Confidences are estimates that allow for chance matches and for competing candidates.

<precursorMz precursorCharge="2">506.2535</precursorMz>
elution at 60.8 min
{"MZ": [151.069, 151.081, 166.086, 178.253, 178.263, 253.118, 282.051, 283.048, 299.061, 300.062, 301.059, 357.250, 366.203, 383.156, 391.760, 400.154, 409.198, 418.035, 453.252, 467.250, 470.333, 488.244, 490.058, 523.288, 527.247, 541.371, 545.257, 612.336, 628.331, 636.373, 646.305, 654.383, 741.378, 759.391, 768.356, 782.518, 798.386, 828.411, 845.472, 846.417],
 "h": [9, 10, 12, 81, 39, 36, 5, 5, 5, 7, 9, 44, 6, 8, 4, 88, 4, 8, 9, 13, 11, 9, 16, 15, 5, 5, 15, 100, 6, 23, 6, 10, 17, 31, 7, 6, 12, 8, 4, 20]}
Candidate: VDKSDTISF
How sure: possible
Also possible: ETVNTTISF (unlikely)
Another sequence also explains some of the peaks.
Observed mass: 1010.492 Da
Interpreted peaks (first sequence): y2 = 253.118, b7 = 759.391, b8 = 846.417, b7-H2O = 741.378, b5 = 545.257, y4 = 467.250, y1 = 166.086, b8-H2O = 828.411, b6 = 646.305, y3 = 366.203, b5-H2O = 527.247

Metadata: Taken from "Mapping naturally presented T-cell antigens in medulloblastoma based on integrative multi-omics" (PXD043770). Sampled organism(s): Homo sapiens. Sample details: material: brain tumor tissue; clinical group: medulloblastoma; extract: HLA class I immunoprecipitation (W6/32). Sample preparation did not include digestion with a protease. The instrument was Orbitrap Fusion Lumos, and the fragmentation method was CID.